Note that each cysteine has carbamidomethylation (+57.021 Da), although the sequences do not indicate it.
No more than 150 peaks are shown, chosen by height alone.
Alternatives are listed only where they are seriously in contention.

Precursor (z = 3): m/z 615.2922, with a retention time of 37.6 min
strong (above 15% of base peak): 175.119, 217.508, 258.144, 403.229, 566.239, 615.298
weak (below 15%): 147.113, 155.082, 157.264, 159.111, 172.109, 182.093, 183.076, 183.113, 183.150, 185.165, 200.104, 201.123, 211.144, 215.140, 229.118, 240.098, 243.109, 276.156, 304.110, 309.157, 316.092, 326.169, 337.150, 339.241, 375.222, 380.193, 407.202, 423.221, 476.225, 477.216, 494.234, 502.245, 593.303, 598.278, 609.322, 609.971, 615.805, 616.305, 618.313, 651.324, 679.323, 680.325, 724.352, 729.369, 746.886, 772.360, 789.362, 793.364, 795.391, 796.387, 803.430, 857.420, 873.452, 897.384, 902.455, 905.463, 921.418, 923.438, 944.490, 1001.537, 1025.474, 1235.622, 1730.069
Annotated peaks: 147.113 [y1+]; 276.156 [y2+]; 375.222 [y3+]; 609.322 [y5+]; 724.352 [y6+]; 795.391 [y7+]; 923.438 [y8+]; 566.239 [b4+]; 679.323 [b5+]; 793.364 [b6+]; 921.418 [b7+]; 258.144 [y2-H2O+]; 729.369 [b6-CH4SO+]; 857.420 [b7-CH4SO+]; 651.324 [a5+]; 680.325 [b5+ isotope]; 796.387 [y7+ isotope]
Best hit: M[Oxidation]RDFINQQADAYVEK (near certain)
PTMs: oxidation on M1
Chemical formula: C79H122N22O27S
Precursor mass error: -1.2 ppm
Matched intensity: 24%
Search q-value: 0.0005
Observed mass: 1842.855 Da
Likely also present: QAGPASVPLKSEEEFEK (3+, m/z 615.98): 200.104 [b2+]; 423.221 [y3+]; 897.384 [y7+]; 1025.474 [y8+]; 1235.622 [y10+]

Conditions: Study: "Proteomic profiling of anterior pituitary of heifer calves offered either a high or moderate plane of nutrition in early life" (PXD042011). The analysed material came from Bos taurus. Conditions of this sample: material: anterior pituitary; time: 21 weeks of age. The protease used was trypsin. Peptides were fragmented with HCD and the spectra were recorded on Q Exactive HF.